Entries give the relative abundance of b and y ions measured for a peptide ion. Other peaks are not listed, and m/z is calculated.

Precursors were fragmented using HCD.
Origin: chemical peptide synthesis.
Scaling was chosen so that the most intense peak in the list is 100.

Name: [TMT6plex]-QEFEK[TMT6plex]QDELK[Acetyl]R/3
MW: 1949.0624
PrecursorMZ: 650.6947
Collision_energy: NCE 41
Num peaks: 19
120.08 14 Imm-F
175.12 100 y1
345.22 10 y2
358.23 37 b1
458.31 22 y3
487.27 29 b2
560.82 9 b5++
587.35 52 y4
594.35 6 y7++
624.85 6 b6++
634.34 9 b3
682.37 50 b7++
702.38 10 y5
732.41 9 y9++
746.89 21 b8++
763.38 17 b4
796.93 5 y10++
803.43 4 b9++
830.44 7 y6

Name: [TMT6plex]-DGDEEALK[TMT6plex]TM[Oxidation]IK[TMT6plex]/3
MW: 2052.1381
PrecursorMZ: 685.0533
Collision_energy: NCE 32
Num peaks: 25
345.20 38 b1
369.23 1 y4++
376.28 50 y1
402.22 5 b2
489.36 23 y2
517.25 100 b3
547.85 13 y5++
604.40 9 y6++
636.40 10 y3
639.91 23 y7++
646.29 26 b4
658.86 88 b8++
704.44 14 y8++
709.38 35 b9++
737.44 52 y4
768.96 45 y9++
775.33 38 b5
782.90 17 b10++
826.47 4 y10++
839.44 17 b11++
846.37 22 b6
854.98 23 y11++
959.45 17 b7
1094.70 2 y5
1677.88 3 b11

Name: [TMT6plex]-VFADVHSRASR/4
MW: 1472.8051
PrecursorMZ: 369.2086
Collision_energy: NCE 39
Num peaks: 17
175.12 36 y1
238.46 20 y6+++
245.15 2 y4++
262.15 4 y2
271.49 1 y7+++
288.66 38 y5++
329.24 100 b1
333.19 14 y3
357.19 65 y6++
406.73 41 y7++
464.24 21 y8++
476.31 55 b2
499.76 9 y9++
547.34 16 b3
573.29 2 y10++
576.32 4 y5
662.37 28 b4

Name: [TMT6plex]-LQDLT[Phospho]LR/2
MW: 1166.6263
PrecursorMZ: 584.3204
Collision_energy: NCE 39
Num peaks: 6
175.12 72 y1
288.20 35 y2
343.25 37 b1
471.31 20 b2
586.34 100 b3
699.42 14 b4

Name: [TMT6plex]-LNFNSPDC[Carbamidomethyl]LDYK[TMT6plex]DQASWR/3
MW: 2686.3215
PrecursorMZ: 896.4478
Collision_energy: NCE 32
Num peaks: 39
175.12 25 y1
343.25 28 b1
361.20 5 y2
448.23 5 y3
457.30 18 b2
519.27 7 y4
560.31 4 y7++
604.37 12 b3
641.84 100 y8++
647.33 64 y5
699.35 6 y9++
718.41 21 b4
755.90 4 y10++
762.35 8 y6
805.44 26 b5
835.91 54 y11++
893.42 2 y12++
941.95 17 y13++
963.50 8 b12++
985.47 12 y14++
1017.52 30 b7
1021.01 50 b13++
1042.49 11 y15++
1085.04 6 b14++
1116.02 7 y16++
1119.61 4 y7
1120.56 7 b15++
1164.07 9 b16++
1173.04 21 y17++
1177.55 4 b8
1257.11 18 b17++
1282.67 7 y8
1290.64 2 b9
1397.70 4 y9
1405.66 22 b10
1510.79 1 y10
1568.73 1 b11
1670.82 2 y11
1882.90 2 y13